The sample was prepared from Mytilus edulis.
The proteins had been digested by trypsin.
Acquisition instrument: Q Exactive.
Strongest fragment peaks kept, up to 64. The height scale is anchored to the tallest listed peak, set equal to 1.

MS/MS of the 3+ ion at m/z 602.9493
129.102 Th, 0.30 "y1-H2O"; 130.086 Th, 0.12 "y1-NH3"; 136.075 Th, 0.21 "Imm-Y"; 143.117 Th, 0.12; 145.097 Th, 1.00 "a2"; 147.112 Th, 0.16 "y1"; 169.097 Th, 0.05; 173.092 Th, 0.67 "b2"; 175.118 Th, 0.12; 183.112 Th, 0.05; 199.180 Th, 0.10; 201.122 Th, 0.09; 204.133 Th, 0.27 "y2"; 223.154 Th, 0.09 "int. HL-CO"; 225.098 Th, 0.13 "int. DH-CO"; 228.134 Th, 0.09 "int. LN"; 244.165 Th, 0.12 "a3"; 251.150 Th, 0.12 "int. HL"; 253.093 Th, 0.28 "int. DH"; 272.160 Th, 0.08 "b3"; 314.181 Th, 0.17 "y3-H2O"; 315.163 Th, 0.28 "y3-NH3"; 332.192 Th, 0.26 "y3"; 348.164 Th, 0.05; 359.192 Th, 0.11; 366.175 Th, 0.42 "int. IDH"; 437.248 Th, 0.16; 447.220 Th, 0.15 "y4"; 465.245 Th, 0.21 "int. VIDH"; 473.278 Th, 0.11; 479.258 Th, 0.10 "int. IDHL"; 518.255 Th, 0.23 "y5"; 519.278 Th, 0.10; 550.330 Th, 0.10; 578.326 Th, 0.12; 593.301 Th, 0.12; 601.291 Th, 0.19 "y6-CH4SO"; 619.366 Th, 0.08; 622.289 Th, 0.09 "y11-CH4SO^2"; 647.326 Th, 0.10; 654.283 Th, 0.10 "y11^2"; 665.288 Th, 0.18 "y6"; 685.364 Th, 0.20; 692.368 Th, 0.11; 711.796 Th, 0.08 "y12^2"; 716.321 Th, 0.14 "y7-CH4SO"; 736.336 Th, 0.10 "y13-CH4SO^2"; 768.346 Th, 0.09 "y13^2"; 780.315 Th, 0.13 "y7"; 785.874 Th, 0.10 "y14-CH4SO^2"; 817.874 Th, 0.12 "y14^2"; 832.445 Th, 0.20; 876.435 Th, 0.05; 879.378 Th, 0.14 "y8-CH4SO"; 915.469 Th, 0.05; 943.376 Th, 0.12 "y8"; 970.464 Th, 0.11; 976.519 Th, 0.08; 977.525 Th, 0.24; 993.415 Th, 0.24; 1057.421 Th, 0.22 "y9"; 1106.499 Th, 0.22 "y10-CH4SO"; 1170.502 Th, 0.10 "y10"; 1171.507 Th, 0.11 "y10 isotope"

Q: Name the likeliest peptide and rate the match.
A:
1. TAVIDHLNYDM(ox)ADQGK	0.99

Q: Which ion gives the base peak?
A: The peak at m/z 145.097 comes from a2, that is, the first 2 residues (TA), charge 1+, minus CO.